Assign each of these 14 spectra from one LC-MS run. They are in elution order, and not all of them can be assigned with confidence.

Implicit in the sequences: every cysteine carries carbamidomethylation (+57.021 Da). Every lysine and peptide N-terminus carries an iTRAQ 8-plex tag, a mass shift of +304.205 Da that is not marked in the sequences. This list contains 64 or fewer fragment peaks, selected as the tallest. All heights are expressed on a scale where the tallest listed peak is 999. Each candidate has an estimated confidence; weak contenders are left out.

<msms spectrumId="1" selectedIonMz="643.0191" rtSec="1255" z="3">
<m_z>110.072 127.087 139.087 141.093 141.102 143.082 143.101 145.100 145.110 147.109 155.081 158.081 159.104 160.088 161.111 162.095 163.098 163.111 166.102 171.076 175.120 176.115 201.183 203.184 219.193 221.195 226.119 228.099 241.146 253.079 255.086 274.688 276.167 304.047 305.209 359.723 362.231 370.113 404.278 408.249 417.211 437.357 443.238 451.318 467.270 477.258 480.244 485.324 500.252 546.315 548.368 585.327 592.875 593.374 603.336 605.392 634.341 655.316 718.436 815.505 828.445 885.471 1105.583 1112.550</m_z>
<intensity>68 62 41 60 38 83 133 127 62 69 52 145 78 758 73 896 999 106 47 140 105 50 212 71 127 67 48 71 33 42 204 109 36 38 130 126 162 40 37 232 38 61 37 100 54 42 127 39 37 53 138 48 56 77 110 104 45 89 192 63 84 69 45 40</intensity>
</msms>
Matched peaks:
451.318: y1 +K
548.368: y2 +P
274.688: y2²⁺
605.392: y3 +G
718.436: y4 +P[+15.9949]
359.723: y4²⁺
408.249: y5²⁺ +P
362.231: b1 +G
546.315: b3 +PS
603.336: b4 +G
828.445: b6 +PQ
885.471: b7 +G
1112.550: b10 +P[+15.9949]GG
585.327: b4-H2O
228.099: GP[+15.9949]G internal
305.209: tag ion
Candidate: GPSGPQGP[+15.9949]GGPP[+15.9949]GPK, 70%

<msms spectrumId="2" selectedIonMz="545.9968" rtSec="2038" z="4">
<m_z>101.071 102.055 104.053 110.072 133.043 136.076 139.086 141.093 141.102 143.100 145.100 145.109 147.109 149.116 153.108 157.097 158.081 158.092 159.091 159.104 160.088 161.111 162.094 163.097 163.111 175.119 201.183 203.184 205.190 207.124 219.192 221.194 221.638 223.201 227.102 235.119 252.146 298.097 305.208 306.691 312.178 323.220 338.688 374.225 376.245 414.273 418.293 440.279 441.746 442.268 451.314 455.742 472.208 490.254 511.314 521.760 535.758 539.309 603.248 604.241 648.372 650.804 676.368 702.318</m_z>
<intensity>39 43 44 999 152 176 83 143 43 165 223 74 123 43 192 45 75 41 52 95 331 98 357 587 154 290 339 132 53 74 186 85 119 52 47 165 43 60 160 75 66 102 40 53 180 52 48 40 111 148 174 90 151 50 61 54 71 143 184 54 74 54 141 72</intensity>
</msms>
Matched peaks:
175.119: y1 +R
312.178: y2 +H
472.208: y3 +C
603.248: y4 +M
702.318: y5 +V
376.245: b1 +A
539.309: b2 +Y
676.368: b3 +H
338.688: b3²⁺
455.742: b5²⁺ +PH
535.758: b6²⁺ +C
158.092: y1-NH3
650.804: b8-H2O²⁺
511.314: a2
648.372: a3
104.053: imm M
110.072: imm H
133.043: imm C(cam)
136.076: imm Y
305.208: tag ion
Candidate: AYHPHCFTCVMCHR isolated at M+1, 99%
Calculated mass: 2178.9639 Da
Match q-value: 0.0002
Stretches of unproven order: P4-H5, F7-C9

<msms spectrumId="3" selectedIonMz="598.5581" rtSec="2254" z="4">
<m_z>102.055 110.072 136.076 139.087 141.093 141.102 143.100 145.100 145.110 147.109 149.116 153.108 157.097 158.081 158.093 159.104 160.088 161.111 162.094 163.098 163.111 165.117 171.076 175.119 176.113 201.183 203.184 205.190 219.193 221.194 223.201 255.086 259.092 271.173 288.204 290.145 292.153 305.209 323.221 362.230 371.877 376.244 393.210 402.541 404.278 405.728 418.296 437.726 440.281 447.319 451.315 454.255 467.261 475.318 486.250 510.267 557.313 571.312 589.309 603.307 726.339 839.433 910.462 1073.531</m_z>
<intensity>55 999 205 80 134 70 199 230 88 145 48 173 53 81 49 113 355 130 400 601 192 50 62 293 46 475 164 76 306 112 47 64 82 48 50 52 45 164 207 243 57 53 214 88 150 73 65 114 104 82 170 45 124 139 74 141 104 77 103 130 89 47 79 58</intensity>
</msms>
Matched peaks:
175.119: y1 +R
510.267: y4 +TAY
726.339: y6 +TD
839.433: y7 +I
910.462: y8 +A
1073.531: y9 +Y
437.726: b4²⁺
292.153: b4³⁺
486.250: b5²⁺ +P
603.307: b7²⁺ +PH
402.541: b7³⁺
158.093: y1-NH3
102.055: imm E
110.072: imm H
136.076: imm Y
305.209: tag ion
Candidate: RHEM[+15.9949]PPHIYAITDTAYR, 70%

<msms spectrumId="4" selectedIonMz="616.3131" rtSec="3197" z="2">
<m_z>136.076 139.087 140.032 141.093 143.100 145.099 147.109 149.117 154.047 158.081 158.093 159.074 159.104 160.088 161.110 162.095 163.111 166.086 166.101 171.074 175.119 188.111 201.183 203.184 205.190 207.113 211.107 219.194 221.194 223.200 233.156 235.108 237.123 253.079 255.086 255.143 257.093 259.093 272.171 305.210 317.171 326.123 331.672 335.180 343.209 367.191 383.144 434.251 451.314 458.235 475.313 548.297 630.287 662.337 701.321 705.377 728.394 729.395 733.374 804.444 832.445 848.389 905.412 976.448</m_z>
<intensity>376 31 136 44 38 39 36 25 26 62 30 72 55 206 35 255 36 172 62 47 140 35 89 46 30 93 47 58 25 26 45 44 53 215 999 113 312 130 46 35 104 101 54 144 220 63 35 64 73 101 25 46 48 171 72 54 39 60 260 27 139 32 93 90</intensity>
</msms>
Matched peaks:
166.086: y1 +F
237.123: y2 +A
434.251: b1 +E
548.297: b2 +N
662.337: b3 +N
733.374: b4 +A
832.445: b5 +V
705.377: a4
804.444: a5
136.076: imm Y
305.210: tag ion
Candidate: ENNAVYAF, 99%
Calculated mass: 1230.6188 Da
Error: -5.8 ppm
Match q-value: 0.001
Termini: one end was not made by the enzyme
Stretches of unproven order: none

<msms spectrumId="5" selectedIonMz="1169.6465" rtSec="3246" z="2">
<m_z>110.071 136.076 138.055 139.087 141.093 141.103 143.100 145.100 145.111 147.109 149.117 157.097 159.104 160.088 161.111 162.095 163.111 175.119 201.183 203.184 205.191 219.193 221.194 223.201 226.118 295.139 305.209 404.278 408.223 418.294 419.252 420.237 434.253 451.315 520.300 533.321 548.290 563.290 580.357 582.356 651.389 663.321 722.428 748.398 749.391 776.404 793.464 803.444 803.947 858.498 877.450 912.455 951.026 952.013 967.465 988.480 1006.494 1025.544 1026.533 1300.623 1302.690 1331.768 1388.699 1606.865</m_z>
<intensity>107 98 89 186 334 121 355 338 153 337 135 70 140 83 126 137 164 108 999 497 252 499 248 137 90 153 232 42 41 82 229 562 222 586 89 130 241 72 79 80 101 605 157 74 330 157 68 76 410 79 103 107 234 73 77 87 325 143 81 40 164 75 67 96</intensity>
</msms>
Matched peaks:
451.315: y1 +K
580.357: y2 +E
651.389: y3 +A
722.428: y4 +A
793.464: y5 +A
1331.768: y10
419.252: b1 +N
548.290: b2 +E
663.321: b3 +D
776.404: b4 +I
877.450: b5 +T
1006.494: b6 +E
988.480: b6-H2O
1300.623: b9-H2O
520.300: a2
305.209: tag ion
Candidate: NEDITEPQSILAAAEK isolated at M+1, 99%
Calculated mass: 2336.2685 Da
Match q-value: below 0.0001
Stretches of unproven order: P7-L11

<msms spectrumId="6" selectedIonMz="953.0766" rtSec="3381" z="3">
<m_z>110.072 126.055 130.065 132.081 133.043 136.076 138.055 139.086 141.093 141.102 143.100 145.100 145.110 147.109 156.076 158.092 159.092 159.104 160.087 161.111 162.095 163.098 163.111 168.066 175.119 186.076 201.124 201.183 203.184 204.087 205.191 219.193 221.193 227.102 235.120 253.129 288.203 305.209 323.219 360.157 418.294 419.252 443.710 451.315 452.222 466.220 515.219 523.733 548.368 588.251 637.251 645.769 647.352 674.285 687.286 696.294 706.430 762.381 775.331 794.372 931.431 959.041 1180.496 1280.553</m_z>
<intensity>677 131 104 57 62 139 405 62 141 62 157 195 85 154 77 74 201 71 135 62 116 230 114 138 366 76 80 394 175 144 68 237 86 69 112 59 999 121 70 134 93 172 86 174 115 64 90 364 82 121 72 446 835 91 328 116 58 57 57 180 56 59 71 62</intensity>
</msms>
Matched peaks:
175.119: y1 +R
288.203: y2 +L
647.352: y5 +PFD
762.381: y6 +D
1180.496: y9 +ECE
419.252: b1 +N
794.372: b4 +TCN
931.431: b5 +H
466.220: b5²⁺
523.733: b6²⁺ +D
588.251: b7²⁺ +E
645.769: b8²⁺ +D
696.294: b9²⁺ +T
158.092: y1-NH3
775.331: y12-NH3²⁺
515.219: b6-NH3²⁺
637.251: b8-NH3²⁺
687.286: b9-H2O²⁺
360.157: DPF internal
110.072: imm H
133.043: imm C(cam)
159.092: imm W
Candidate: NTCNHDEDTWVECEDPFDLR isolated at M+1, 99%
Calculated mass: 2855.2070 Da
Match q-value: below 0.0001
Stretches of unproven order: T2-N4, W10-V11, E12-E14, P16-D18

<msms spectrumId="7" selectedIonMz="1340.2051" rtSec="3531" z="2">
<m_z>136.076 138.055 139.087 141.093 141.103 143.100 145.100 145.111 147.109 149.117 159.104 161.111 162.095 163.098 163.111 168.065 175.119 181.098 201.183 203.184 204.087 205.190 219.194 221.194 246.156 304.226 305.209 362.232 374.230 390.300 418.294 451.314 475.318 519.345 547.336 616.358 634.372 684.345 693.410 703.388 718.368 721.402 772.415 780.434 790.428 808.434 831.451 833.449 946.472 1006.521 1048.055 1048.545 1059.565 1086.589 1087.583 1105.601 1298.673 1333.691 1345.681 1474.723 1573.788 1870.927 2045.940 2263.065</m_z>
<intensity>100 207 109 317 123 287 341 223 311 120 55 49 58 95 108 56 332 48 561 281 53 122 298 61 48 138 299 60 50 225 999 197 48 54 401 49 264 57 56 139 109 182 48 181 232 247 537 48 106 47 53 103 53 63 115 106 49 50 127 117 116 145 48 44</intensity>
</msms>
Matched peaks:
175.119: y1 +R
246.156: y2 +A
718.368: y6
831.451: y7 +L
946.472: y8 +D
1059.565: y9 +L
1345.681: y12 +GQT
1474.723: y13 +E
1573.788: y14 +V
418.294: b1 +I
547.336: b2 +E
634.372: b3 +S
721.402: b4 +S
808.434: b5 +S
1006.521: b7 +PT
1105.601: b8 +V
1333.691: b10 +VE
616.358: b3-H2O
703.388: b4-H2O
790.428: b5-H2O
1087.583: b8-H2O
390.300: a1
519.345: a2
693.410: a4
780.434: a5
305.209: tag ion
Candidate: IESSSPTVVEGQTLDLNCVVAR isolated at M+1, 99%
Calculated mass: 2677.3899 Da
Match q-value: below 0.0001
Stretches of unproven order: P6-T7, G11-T13, N17-V20

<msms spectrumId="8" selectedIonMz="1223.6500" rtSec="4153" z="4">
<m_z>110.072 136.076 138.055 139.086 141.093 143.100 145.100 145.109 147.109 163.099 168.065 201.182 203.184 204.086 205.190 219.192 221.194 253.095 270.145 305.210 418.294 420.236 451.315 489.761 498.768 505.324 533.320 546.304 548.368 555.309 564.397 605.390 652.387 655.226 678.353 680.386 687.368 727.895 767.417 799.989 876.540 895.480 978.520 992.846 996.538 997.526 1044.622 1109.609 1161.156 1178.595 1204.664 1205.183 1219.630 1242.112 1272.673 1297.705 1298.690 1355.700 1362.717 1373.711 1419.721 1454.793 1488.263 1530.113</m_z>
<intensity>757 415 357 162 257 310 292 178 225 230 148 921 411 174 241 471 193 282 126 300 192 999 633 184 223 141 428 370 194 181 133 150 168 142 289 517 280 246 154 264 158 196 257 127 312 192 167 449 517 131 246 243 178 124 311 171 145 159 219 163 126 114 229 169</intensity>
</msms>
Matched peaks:
451.315: y1 +K
564.397: y2 +L
876.540: y5 +PTN
1044.622: y7 +PA
799.989: y12²⁺
1161.156: y19²⁺
1204.664: y20²⁺ +S
1297.705: y22²⁺ +GE
1419.721: y24²⁺ +DE
1488.263: y25²⁺ +H
420.236: b1 +D
533.320: b2 +L
680.386: b3 +F
767.417: b4 +S
895.480: b5 +Q
996.538: b6 +T
1109.609: b7 +L
1272.673: b8 +Y
1373.711: b9 +T
1242.112: b20²⁺
978.520: b6-H2O
1355.700: b9-H2O
1454.793: b10-H2O
505.324: a2
652.387: a3
270.145: APT internal
110.072: imm H
136.076: imm Y
305.210: tag ion
Candidate: DLFSQTLYTVSVSAVHDEGESPPVTAQETTRPVPAPTNLK isolated at M+1, 90%
Calculated mass: 4889.5548 Da
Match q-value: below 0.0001
Stretches of unproven order: V10-V15, D17-E18, G19-E20, P22-E28, T29-V33, P34-A35, P36-N38

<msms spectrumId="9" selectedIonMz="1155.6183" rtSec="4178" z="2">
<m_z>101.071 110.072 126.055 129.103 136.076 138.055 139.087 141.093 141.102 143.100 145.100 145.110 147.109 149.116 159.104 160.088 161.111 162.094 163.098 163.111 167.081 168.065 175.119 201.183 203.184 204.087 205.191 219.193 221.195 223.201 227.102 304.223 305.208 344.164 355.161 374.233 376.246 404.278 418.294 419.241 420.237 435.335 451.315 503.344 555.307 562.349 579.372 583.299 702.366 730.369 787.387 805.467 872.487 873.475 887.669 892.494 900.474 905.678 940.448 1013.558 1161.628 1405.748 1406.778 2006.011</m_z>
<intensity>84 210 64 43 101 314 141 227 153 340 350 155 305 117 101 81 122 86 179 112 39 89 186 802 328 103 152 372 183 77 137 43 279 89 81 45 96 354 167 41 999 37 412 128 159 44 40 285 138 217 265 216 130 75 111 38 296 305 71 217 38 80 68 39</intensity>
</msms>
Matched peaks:
451.315: y1 +K
579.372: y2 +Q
805.467: y4 +PE
892.494: y5 +S
420.237: b1 +D
583.299: b2 +Y
730.369: b3 +F
787.387: b4 +G
900.474: b5 +L
1013.558: b6 +L
562.349: y2-NH3
555.307: a2
702.366: a3
355.161: PEQ internal
101.071: imm Q
136.076: imm Y
305.208: tag ion
Candidate: DYFGLLFQESPEQK isolated at M+1, 98%
Calculated mass: 2308.2201 Da
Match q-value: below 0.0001
Stretches of unproven order: F7-E9, P11-E12

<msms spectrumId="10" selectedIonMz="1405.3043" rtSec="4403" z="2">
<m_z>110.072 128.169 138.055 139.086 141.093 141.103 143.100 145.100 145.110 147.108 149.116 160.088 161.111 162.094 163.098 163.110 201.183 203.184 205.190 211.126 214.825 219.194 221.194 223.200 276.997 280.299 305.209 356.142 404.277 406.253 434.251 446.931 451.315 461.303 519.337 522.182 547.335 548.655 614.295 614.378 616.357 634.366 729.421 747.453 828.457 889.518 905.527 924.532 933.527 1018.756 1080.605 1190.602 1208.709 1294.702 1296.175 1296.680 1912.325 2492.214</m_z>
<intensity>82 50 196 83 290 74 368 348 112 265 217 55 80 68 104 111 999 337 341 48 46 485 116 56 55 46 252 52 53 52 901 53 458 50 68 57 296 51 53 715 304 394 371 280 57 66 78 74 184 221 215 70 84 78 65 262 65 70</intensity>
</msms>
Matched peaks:
451.315: y1 +K
614.378: y2 +Y
1296.680: y8
434.251: b1 +E
547.335: b2 +I
634.366: b3 +S
747.453: b4 +L
933.527: b5 +W
1080.605: b6 +F
924.532: y5-NH3
616.357: b3-H2O
406.253: a1
519.337: a2
905.527: a5
356.142: PEE internal
305.209: tag ion
Candidate: EISLWFKPEELVDYK isolated at M+1, 99%
Calculated mass: 2807.5877 Da
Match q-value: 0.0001
Stretches of unproven order: P8-D13

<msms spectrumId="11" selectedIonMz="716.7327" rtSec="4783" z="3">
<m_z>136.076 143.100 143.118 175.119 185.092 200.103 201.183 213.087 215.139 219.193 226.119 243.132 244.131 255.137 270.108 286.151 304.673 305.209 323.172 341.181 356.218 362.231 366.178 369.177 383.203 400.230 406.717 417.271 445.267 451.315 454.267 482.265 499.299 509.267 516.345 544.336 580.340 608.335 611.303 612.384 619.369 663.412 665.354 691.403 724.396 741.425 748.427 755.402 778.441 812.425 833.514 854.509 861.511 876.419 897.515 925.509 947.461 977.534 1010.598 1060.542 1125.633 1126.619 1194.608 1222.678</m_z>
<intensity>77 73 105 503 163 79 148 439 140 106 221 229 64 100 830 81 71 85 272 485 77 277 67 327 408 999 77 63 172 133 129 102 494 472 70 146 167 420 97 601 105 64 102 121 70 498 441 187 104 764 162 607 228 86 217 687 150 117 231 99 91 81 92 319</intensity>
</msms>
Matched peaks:
175.119: y1 +R
400.230: y3 +PQ
499.299: y4 +V
612.384: y5 +L
741.425: y6 +E
854.509: y7 +L
1010.598: y9 +GV
1125.633: y10 +D
1222.678: y11 +P
362.231: b1 +G
509.267: b2 +M[+15.9949]
608.335: b3 +V
755.402: b4 +F
812.425: b5 +G
925.509: b6 +I
1194.608: b9 +PDG
286.151: y2-NH3
383.203: y3-NH3
482.265: y4-NH3
724.396: y6-NH3
445.267: b2-CH4SO
544.336: b3-CH4SO
691.403: b4-CH4SO
748.427: b5-CH4SO
861.511: b6-CH4SO
580.340: a3
897.515: a6
185.092: PD-CO internal
213.087: PD internal
215.139: LE-CO internal
226.119: PQ internal
243.132: LE internal
270.108: PDG internal
356.218: LEL internal
369.177: PDGV internal
611.303: PDGVLE internal
Candidate: GM[+15.9949]VFGIPDGVLELVPQR isolated at M+1, 99%
Calculated mass: 2146.1763 Da
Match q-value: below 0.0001
Stretches of unproven order: P15-Q16

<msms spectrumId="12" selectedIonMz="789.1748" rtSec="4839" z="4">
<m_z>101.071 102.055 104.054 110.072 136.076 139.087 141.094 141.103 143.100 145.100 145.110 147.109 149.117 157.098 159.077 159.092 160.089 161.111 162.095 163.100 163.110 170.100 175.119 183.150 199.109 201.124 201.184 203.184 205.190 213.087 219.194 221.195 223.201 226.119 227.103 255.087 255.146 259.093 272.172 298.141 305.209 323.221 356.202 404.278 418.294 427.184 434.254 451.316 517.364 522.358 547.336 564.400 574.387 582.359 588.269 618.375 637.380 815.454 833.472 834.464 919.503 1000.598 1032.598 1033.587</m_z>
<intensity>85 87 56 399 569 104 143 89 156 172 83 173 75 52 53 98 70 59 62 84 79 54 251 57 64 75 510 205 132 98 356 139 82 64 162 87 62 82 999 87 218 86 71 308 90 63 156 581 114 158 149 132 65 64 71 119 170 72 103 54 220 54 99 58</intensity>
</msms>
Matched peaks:
175.119: y1 +R
272.172: y2 +P
404.278: b1 +V
517.364: b2 +L
574.387: b3 +G
919.503: b6 +TED
1032.598: b7 +L
255.146: y2-NH3
102.055: imm E
136.076: imm Y
Candidate: VLGTEDLYDYIDKYNIELDPR isolated at M+1, 70%

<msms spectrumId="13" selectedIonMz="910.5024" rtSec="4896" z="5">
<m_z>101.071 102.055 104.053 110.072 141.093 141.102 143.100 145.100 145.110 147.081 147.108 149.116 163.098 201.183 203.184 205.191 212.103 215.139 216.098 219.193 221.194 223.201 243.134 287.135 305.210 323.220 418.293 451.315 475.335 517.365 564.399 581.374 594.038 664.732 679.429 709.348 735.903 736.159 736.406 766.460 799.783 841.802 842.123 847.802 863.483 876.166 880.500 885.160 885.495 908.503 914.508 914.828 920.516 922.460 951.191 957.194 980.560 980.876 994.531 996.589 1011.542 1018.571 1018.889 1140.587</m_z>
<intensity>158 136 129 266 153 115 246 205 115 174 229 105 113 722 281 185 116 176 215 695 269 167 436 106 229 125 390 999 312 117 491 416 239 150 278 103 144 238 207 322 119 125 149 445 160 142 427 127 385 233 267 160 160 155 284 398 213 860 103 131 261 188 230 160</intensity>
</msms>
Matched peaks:
451.315: y1 +K
564.399: y2 +L
679.429: y3 +D
766.460: y4 +S
880.500: y5 +N
1011.542: y6 +M
1140.587: y7 +E
418.293: b1 +I
517.365: b2 +V
475.335: b3²⁺ +K
581.374: b5²⁺ +PN[+0.9840]
594.038: b8³⁺ +GEK
996.589: b10²⁺ +PD
664.732: b10³⁺
799.783: b13³⁺ +EFE
847.802: b15³⁺ +SG
885.495: b16³⁺ +I
914.508: b17³⁺ +S
957.194: b18³⁺ +Q
980.876: b19³⁺ +A
1018.571: b20³⁺ +L
863.483: y5-NH3
215.139: LE-CO internal
216.098: SQ internal
243.134: LE internal
287.135: SQA internal
101.071: imm Q
102.055: imm E
104.053: imm M
305.210: tag ion
Candidate: IVKPN[+0.9840]GEKPDEFESGISQALLELEMNSDLK, 95%
Calculated mass: 4547.4755 Da
Error: +0.0 ppm
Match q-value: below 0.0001
Stretches of unproven order: P4-N5, G6-K8, P9-D10, E11-E13, S14-G15, L21-L23

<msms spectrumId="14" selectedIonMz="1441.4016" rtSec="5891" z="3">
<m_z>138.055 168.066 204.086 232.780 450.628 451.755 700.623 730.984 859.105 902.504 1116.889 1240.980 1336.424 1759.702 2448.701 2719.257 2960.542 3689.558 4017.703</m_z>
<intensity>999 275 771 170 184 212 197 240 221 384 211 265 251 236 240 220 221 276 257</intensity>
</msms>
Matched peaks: none made
Candidate: unassigned

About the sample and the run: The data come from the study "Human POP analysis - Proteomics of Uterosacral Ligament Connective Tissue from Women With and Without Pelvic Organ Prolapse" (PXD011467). This one is from Homo sapiens. Sample details: material: uterosacral ligament connective tissue. Peptides were produced with trypsin as the protease. Tandem mass spectra were obtained on Q Exactive.